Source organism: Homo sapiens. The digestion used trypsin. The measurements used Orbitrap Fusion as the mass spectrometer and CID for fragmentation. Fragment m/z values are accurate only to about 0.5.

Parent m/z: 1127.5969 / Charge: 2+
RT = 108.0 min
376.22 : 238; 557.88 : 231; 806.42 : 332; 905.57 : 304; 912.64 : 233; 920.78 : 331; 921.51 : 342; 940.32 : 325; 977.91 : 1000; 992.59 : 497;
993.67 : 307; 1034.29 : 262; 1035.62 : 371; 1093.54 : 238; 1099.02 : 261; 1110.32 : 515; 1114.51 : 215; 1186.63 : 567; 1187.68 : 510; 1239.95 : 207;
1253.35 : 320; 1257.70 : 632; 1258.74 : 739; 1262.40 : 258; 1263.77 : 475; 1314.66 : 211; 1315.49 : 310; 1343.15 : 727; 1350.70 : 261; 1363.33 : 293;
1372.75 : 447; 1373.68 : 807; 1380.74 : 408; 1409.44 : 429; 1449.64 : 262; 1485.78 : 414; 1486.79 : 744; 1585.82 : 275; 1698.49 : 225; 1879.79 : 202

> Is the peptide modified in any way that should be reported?
Yes, the following: a TMT 6/10/11-plex tag on K20.

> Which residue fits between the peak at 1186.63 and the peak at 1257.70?
Observed difference: 71.07. Matching residue: alanine (A). Residue mass: 71.04.

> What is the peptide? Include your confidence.
GQDLGQAVLDAGHSVSTLEK[TMT6plex]
How sure: 99%

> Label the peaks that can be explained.
y1 376.22; y5 806.42; y6 905.57; y7 992.59; y9 1186.63; y10 1257.70; y11 1372.75; y12 1485.78; y17²⁺ 977.91; y19²⁺ 1099.02; y7 13C 993.67; y9 13C 1187.68

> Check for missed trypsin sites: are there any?
No.

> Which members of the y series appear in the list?
y1, y5, y6, y7, y9, y10, y11, y12, y17 and y19.